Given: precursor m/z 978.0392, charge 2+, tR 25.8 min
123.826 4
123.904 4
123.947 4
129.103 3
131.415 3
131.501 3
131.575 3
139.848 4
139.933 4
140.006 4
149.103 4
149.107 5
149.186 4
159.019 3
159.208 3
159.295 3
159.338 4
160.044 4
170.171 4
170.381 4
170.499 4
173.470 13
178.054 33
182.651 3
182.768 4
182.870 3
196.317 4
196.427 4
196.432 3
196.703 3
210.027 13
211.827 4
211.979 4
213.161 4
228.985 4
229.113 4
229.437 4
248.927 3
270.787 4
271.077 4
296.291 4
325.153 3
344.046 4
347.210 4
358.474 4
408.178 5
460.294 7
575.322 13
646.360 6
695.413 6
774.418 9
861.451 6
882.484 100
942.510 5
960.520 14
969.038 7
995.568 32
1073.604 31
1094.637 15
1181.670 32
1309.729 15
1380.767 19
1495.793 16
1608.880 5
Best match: KAFLDAQSVIPGGVNSPVR
Confidence: probable, 90%
Formula: C87H143N25O26
Monoisotopic mass: 1954.0636 Da
Precursor error: +0.1 ppm
Intensity explained: 61%
Precursor neutral mass: 1954.064 Da
Fragment assignments: 213.16 is int VI, 347.21 is b3, 460.29 is b4, 575.32 is b5, 646.36 is b6, 774.42 is b7, 861.45 is b8, 882.48 is y9, 942.51 is b9-H2O, 960.52 is b9, 969.04 is prec-H2O^2, 995.57 is y10, 1073.60 is b10, 1094.64 is y11, 1181.67 is y12, 1309.73 is y13, 1380.77 is y14, 1495.79 is y15, 1608.88 is y16

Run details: Organism of origin: Candidatus Kuenenia stuttgartensis. Cell extract of the anammox bacterium Kuenenia stuttgartiensis strain CSTR1 was separated by size exclusion chromatography into 0.5 mL fractions. Each fraction and the crude extract were analysed by shotgun proteomics to map protein elution profiles. Recorded for this sample: run type: fraction series; strain: CSTR1; material: cell extract; extract: size exclusion fraction F17 (0.5 mL); fraction: F17. Protease for the digest: trypsin. The fragmentation method was HCD, and the measurements were made on Orbitrap Fusion.